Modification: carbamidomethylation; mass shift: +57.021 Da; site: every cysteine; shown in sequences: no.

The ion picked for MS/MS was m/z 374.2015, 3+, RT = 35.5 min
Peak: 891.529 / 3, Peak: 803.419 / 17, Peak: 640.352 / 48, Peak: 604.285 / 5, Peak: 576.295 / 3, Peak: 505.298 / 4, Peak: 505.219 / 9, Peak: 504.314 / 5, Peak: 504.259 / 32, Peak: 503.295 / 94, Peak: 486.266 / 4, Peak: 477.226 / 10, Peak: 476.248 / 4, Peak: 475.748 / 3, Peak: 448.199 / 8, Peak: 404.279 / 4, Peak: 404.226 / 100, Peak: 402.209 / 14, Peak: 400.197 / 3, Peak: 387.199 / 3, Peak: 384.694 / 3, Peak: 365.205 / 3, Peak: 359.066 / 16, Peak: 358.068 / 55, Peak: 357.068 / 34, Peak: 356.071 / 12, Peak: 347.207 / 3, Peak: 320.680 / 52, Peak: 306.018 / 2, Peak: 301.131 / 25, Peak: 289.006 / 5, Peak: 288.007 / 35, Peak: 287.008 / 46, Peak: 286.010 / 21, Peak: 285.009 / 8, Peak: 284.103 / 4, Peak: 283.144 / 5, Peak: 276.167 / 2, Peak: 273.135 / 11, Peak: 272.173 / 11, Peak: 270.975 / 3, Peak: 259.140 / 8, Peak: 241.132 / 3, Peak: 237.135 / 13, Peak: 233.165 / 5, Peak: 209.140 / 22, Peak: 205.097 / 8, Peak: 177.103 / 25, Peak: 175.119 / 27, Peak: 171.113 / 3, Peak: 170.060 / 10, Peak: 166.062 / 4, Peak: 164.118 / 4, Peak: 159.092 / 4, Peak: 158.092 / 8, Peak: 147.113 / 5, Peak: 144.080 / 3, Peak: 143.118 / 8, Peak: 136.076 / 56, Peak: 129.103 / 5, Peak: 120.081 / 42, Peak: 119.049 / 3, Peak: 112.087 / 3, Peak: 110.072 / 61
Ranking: {"LGFYHVGATR": "very high"}
Chemical formula: C52H77N15O13 | Monoisotopic mass: 1119.5825 Da | Precursor error: +0.1 ppm | Share of listed intensity explained: 67% | Source protein: 1-acylglycerol-3-phosphate O-acyltransferase PNPLA3 (PNPLA3, Q9NST1) | Protein positions: 18-27 | Organism: Homo sapiens | Neutral mass: 1119.583 Da | Stretches of unproven order: none
Matched peaks: {"404.23": "y4+", "503.30": "y5+", "110.07": "imm. H", "136.08": "imm. Y", "320.68": "y6++", "640.35": "y6+", "120.08": "imm. F", "504.26": "y9++", "175.12": "y1+", "177.10": "int. GF-CO", "301.13": "int. YH", "209.14": "int. HV-CO", "803.42": "y7+", "402.21": "y7++", "237.14": "int. HV", "273.14": "int. YH-CO", "505.22": "int. GFYH", "143.12": "a2+", "448.20": "int. FYH", "259.14": "y2-NH3+", "205.10": "int. GF", "158.09": "y1-NH3+", "486.27": "y5-NH3+", "171.11": "b2+", "112.09": "imm. R-NH3", "400.20": "int. YHV", "347.21": "y3+", "475.75": "y8++", "387.20": "y4-NH3+", "276.17": "y2+"}

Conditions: This sample is of Homo sapiens origin. The fragmentation method was HCD.